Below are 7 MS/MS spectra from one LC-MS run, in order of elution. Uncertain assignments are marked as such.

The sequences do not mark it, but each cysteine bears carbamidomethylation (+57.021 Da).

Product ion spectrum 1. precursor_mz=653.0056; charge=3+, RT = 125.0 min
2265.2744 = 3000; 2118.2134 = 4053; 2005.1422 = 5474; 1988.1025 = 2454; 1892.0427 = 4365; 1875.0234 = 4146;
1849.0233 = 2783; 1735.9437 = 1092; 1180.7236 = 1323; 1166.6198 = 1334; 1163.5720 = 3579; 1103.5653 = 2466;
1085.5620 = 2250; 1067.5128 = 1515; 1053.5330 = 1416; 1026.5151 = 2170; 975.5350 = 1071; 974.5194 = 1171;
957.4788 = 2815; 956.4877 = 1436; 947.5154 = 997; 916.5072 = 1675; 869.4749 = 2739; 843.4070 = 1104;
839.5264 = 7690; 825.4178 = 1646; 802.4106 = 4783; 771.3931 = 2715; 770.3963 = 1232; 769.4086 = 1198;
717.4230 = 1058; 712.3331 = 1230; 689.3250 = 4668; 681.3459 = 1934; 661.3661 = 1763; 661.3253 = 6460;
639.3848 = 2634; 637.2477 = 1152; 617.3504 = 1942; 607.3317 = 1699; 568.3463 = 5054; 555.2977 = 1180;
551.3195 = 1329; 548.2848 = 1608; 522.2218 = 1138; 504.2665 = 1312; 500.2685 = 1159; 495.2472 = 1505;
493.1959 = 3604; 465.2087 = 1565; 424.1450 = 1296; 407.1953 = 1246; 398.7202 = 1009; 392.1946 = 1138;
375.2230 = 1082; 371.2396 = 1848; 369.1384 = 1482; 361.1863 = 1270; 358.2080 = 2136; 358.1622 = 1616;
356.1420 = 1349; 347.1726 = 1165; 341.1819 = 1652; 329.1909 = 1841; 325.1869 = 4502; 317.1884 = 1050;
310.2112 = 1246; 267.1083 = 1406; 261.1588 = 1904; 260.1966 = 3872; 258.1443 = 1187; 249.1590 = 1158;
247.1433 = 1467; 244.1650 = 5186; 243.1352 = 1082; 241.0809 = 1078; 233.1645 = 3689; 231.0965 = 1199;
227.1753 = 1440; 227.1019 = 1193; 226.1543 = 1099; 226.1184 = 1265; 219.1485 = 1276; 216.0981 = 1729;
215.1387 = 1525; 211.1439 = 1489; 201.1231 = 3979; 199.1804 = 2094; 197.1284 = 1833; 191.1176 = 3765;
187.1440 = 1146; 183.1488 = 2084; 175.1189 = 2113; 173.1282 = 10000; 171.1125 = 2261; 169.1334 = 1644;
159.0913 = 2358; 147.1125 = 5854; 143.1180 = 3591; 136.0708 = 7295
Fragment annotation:
147.1125  y1
260.1966  y2
681.3459  y5
341.1819  y5(2+)
1026.5151  b10
1163.5720  b11
500.2685  y4-H2O
226.1184  b3-NH3
Peptide: KGGDQLQEAVHIYEELK (probable)
Mods: none
Theoretical neutral mass: 1955.9953 Da
Protein match: Coatomer subunit epsilon (G4VG55)
Residues: 181-197
Residues the ladder does not order: K1-V10, Y13-E15
Probable co-eluting peptide: VAPEEHPVLLTEAPLNPK/3 at m/z 652.03, with b2 171.1125, y2 244.1650, y3 358.2080, y5 568.3463, y6 639.3848, y8 869.4749

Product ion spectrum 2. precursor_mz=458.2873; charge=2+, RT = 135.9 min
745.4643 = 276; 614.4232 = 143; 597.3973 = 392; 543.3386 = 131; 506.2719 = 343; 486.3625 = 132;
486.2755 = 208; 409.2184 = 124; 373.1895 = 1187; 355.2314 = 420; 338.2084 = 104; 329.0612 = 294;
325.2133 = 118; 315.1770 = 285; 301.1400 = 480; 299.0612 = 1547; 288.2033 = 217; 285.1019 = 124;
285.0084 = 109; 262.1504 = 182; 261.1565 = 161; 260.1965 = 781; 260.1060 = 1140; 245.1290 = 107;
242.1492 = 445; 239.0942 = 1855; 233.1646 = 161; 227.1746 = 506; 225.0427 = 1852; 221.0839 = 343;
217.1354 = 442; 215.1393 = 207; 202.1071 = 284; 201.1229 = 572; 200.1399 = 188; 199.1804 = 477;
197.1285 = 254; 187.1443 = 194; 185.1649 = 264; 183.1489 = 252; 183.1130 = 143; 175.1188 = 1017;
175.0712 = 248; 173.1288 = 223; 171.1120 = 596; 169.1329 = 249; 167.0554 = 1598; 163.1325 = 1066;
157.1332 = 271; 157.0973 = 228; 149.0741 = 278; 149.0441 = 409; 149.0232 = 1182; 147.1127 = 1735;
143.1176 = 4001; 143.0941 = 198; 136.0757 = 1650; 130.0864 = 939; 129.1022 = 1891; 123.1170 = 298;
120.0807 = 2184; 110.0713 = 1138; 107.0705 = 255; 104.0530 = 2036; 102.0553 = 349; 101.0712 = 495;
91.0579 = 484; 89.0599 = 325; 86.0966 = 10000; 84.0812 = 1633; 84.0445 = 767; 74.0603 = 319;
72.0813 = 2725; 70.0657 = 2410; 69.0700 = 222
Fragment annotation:
147.1127  y1
260.1965  y2
486.3625  y4
614.4232  y5
745.4643  y6
171.1120  b2
129.1022  y1-H2O
130.0864  y1-NH3
597.3973  y5-NH3
143.1176  a2
355.2314  int(QLL)
373.1895  int(LMQ)
486.2755  int(LMQL)
84.0445  immonium Q-NH3
84.0812  immonium K-NH3
86.0966  immonium L/I
101.0712  immonium Q
104.0530  immonium M
Peptide: GLMQLLLK (secure)
Mods: none
Theoretical neutral mass: 914.5623 Da
Residues the ladder does not order: G1-L2

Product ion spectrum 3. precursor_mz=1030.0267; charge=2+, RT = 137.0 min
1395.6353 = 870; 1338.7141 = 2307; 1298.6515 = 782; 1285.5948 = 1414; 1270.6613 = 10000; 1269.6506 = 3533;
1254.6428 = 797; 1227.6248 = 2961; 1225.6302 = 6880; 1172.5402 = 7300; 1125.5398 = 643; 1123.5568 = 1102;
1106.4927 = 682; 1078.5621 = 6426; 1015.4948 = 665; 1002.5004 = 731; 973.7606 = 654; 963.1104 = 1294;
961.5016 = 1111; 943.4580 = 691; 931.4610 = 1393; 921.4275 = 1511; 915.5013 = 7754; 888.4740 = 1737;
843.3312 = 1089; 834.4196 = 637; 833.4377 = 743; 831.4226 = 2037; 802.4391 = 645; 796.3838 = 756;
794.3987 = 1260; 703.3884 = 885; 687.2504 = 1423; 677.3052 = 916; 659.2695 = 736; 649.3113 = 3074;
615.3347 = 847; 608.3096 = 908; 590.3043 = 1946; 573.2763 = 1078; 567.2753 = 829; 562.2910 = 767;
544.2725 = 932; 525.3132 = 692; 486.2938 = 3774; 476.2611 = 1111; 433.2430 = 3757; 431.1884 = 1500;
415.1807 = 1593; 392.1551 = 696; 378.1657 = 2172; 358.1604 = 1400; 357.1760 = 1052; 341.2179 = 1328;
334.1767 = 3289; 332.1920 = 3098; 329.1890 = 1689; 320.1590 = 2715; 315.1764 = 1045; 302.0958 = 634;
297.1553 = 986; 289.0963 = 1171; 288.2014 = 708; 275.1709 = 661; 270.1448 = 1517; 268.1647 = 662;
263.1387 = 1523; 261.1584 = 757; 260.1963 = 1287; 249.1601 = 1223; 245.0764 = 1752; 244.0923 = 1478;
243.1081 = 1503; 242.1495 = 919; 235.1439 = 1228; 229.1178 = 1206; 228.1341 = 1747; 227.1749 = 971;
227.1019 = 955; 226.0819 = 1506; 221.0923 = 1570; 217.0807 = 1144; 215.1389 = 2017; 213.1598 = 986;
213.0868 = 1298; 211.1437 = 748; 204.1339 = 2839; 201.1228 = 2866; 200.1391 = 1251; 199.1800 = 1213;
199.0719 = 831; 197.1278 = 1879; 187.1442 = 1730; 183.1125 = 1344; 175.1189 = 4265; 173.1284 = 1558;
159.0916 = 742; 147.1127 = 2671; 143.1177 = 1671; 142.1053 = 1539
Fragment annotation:
147.1127  y1
567.2753  y4
794.3987  y6
931.4610  y7
1002.5004  y8
1269.6506  y11
334.1767  b3
433.2430  b4
677.3052  b6
143.1177  a2
Peptide: GIYVDEIPGLAHNIEQYK (probable)
Mods: none
Theoretical neutral mass: 2058.0422 Da
Protein match: Synaptotagmin, putative (A0A3Q0KHB1)
Residues: 91-108
Residues the ladder does not order: G1-Y3, D5-E6, P8-L10, N13-I14, E15-Y17
Probable co-eluting peptide: ISENNYLFYGGGGASIGIAR/2 at m/z 1030.02, with y1 175.1189, b2 201.1228, y11 915.5013, y12 1078.5621, y13 1225.6302, y14 1338.7141

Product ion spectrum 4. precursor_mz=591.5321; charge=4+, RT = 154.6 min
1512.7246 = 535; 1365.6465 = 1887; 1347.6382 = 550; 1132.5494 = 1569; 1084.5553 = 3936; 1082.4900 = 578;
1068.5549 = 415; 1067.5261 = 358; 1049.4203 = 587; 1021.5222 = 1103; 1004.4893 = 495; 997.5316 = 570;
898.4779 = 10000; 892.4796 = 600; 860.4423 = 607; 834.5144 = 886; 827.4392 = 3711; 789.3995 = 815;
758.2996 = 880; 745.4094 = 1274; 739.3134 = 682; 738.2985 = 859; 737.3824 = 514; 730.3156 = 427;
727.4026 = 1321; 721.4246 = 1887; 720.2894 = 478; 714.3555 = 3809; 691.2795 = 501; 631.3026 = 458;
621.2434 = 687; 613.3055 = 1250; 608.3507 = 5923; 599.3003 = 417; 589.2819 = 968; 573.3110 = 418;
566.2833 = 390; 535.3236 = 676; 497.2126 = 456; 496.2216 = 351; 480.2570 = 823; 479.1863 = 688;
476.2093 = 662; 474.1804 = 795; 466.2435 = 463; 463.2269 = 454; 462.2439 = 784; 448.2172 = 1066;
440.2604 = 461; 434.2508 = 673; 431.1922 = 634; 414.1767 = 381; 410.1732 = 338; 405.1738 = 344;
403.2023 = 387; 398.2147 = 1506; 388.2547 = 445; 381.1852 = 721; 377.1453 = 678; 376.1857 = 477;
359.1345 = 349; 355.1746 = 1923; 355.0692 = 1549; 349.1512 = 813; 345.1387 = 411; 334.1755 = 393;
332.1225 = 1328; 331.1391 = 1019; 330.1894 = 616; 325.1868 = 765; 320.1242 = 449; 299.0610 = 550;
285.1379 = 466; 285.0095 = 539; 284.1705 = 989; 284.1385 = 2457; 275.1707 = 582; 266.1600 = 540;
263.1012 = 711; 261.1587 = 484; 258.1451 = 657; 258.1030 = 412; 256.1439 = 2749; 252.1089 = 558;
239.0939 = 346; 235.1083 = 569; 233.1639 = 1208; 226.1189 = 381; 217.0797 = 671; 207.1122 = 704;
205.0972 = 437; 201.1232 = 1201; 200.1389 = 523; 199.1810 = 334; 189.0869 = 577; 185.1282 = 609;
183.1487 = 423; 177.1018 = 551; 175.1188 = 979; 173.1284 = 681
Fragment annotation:
284.1705  y2
398.2147  y3
608.3507  y5
745.4094  y6
892.4796  y7
1021.5222  y8
1365.6465  y11
1512.7246  y12
476.2093  b5
738.2985  b7
266.1600  y2-H2O
381.1852  y3-NH3
1004.4893  y8-NH3
1132.5494  y9-NH3
566.2833  y9-H2O(2+)
631.3026  y10-NH3(2+)
1347.6382  y11-H2O
720.2894  b7-H2O
448.2172  a5
320.1242  int(DGF)
325.1868  int(PIN)
345.1387  int(SEQ)
376.1857  int(FDL)
377.1453  int(GDGF)
405.1738  int(QEF)
410.1732  int(FFD)
414.1767  int(EFH)
462.2439  int(HPIN)
474.1804  int(SEQE)
Peptide: VGDGFFDLFSEQEFHPINHK (secure)
Mods: none
Theoretical neutral mass: 2362.1018 Da
Protein match: MEG-8 family (G4VCW5)
Residues: 142-161
Residues the ladder does not order: V1-F5, F6-D7, S10-Q12, P16-I17, H19-K20

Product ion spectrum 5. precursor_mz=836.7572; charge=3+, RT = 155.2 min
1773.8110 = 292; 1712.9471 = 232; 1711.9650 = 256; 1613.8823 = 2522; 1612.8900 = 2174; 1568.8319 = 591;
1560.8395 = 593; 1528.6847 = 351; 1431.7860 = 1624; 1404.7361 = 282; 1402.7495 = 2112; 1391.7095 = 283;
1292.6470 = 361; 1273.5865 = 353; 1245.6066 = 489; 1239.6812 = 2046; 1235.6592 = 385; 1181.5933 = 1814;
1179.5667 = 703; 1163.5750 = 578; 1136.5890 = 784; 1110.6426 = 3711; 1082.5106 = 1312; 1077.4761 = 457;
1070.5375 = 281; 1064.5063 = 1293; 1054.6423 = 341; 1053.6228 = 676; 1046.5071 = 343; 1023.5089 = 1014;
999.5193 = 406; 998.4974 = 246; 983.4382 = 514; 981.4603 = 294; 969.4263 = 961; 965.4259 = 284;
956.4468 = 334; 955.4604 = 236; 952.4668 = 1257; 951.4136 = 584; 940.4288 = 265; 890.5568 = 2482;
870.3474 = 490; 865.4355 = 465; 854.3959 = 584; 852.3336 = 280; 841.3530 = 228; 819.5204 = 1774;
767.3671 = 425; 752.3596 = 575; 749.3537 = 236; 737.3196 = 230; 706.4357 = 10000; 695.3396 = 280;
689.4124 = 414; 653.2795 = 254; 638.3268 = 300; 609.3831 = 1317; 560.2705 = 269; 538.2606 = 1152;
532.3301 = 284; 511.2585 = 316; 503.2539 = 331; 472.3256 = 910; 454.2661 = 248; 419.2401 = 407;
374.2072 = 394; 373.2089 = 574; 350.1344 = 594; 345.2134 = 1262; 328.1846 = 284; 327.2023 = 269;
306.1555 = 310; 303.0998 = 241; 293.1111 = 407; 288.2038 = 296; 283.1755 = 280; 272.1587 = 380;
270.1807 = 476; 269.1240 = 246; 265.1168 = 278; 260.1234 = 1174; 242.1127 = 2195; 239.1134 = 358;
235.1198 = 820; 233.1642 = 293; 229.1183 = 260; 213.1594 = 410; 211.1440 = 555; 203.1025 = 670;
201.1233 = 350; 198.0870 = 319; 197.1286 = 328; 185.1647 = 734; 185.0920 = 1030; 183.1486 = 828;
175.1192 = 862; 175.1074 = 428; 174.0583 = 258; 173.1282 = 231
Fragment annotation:
175.1192  y1
538.2606  y4
653.2795  y5
752.3596  y6
865.4355  y7
952.4668  y8
1023.5089  y9
1136.5890  y10
1235.6592  y11
1431.7860  y13
1568.8319  y14
174.0583  b1
303.0998  b2
841.3530  b8
940.4288  b9
1077.4761  b10
1273.5865  b12
503.2539  y9-H2O(2+)
1245.6066  a12
Peptide: (ac)-MESGSAVHVHPVVLASIVDAYER (probable)
Mods: acetylation on the N-terminus
Theoretical neutral mass: 2507.2479 Da
Protein match: Eukaryotic translation initiation factor 3 subunit 5 (M67 family) (A0A3Q0KI52)
Residues: 1-23
Residues the ladder does not order: S3-H8, P11-V12, A20-E22

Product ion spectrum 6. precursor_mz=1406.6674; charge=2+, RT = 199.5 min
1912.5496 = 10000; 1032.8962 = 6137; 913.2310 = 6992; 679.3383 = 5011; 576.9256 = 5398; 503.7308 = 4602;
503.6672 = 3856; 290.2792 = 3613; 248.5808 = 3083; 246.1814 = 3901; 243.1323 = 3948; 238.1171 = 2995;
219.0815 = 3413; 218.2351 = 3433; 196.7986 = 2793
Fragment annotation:
246.1814  y2
219.0815  b2
Peptide: SMGLDMNNGVIADMNELGIIEAYDVK (uncertain)

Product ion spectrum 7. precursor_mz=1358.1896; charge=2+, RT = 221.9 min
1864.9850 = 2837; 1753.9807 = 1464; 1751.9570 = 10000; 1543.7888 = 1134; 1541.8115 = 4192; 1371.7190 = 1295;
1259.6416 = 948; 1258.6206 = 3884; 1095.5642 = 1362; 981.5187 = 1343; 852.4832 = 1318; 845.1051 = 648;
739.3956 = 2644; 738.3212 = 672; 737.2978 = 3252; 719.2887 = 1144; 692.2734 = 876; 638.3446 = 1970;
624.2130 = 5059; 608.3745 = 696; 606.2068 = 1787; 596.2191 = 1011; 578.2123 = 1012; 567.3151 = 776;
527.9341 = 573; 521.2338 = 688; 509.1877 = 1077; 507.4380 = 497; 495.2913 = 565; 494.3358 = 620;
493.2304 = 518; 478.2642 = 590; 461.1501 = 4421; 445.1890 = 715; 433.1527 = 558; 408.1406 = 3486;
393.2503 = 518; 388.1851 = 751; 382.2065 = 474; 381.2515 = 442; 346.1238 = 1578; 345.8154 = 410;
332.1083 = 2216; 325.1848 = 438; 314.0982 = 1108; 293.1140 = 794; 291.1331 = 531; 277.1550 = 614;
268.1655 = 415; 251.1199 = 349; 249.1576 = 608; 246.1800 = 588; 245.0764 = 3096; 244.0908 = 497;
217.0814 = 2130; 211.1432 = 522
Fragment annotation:
246.1800  y2
393.2503  y3
567.3151  y5
638.3446  y6
739.3956  y7
852.4832  y8
981.5187  y9
1095.5642  y10
1258.6206  y11
1371.7190  y12
1541.8115  y14
1751.9570  y16
217.0814  b2
332.1083  b3
461.1501  b4
624.2130  b5
737.2978  b6
314.0982  b3-H2O
606.2068  b5-H2O
719.2887  b6-H2O
433.1527  a4
596.2191  a5
211.1432  int(PI)
244.0908  int(NE)
245.0764  int(DE)
249.1576  int(YL-CO)
268.1655  int(PIG)
277.1550  int(YL)
293.1140  int(EY)
325.1848  int(INP)
346.1238  int(TDE)
381.2515  int(PIGL)
382.2065  int(NPIG)
408.1406  int(DEY)
494.3358  int(PIGLL)
509.1877  int(TDEY)
Peptide: DTDEYLINPIGLLYNELTASSFVK (secure)
Mods: none
Theoretical neutral mass: 2714.3691 Da
Protein match: Adducin related protein (G4V7X9)
Residues: 159-182
Residues the ladder does not order: D1-T2, I7-N8, P9-I10, G11-L12, V23-K24

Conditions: This sample is of Schistosoma mansoni origin. Digestion was done with trypsin.